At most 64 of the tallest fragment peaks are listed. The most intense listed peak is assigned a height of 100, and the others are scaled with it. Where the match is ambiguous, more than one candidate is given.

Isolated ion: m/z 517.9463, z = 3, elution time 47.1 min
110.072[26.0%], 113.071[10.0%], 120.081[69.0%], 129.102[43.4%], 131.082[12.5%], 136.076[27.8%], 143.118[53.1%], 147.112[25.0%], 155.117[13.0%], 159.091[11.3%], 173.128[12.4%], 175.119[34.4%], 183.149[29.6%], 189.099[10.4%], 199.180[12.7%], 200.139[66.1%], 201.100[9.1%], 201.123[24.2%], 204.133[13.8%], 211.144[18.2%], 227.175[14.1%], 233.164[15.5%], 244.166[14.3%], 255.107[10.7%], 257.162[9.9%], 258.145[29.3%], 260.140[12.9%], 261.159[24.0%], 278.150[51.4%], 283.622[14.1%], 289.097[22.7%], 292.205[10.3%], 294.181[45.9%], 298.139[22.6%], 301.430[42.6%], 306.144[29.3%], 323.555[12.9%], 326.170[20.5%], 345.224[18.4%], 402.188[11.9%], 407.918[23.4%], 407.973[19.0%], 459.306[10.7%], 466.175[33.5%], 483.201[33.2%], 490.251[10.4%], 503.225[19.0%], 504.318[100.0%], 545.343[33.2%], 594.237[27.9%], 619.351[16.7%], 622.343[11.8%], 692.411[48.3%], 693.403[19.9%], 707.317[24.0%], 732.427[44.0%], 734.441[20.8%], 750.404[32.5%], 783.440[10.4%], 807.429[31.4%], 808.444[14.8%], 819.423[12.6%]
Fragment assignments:
504.318 → y4
120.081 → Imm-F
278.150 → a2
294.181 → y2
732.427 → y6
129.102 → y1-H2O
466.175 → b3
306.144 → b2
594.237 → b4
147.112 → y1
707.317 → b5
326.170 → int(LDP)
204.133 → y3²⁺
131.082 → a1
Proposed peptide: (+57.02)-TFC(+57.02)QLILDPIFK
Match probability: 70%
Other contenders: none of these - 30%
Observed mass: 1550.817 Da

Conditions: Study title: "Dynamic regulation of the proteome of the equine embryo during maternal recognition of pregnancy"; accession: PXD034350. Organism of origin: Equus caballus. Experimental condition: material: embryo (conceptus). Protease used: trypsin. Spectra were recorded on Q Exactive HF using HCD fragmentation.